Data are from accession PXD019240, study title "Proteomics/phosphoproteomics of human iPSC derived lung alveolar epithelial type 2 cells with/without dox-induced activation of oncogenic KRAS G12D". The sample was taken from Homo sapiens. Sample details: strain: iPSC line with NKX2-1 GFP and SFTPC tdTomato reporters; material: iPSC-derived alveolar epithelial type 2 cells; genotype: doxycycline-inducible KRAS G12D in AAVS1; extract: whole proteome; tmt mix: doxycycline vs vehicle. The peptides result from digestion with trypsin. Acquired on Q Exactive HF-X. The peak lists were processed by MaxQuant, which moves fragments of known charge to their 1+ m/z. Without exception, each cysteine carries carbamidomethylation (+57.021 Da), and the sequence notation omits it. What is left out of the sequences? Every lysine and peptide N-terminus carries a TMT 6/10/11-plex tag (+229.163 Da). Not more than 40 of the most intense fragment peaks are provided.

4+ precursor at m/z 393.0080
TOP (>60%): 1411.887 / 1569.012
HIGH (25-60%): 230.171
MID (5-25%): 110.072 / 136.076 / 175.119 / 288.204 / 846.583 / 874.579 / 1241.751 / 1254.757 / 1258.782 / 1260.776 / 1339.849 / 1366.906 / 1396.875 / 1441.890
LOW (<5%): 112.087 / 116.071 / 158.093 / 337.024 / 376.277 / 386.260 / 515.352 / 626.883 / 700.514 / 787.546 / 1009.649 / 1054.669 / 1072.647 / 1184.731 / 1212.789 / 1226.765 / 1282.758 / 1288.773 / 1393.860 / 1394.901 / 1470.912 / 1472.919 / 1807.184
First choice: IKSSYKR (fairly high)
Theoretical neutral mass: 1568.0018 Da
Share of listed intensity explained: 46%
Cleavages seen: 5 of 6
Organism: Homo sapiens
Residues the ladder does not order: Y5-K6
Marked peaks: 112.087 imm(R-NH3) | 136.076 imm(Y) | 158.093 y1-NH3 | 175.119 y1 | 230.171 tag ion | 515.352 y2-NH3 | 700.514 b2 | 787.546 b3 | 846.583 a4 | 874.579 b4 | 1226.765 y6 | 1366.906 a6 | 1394.901 b6 | 1569.012 parent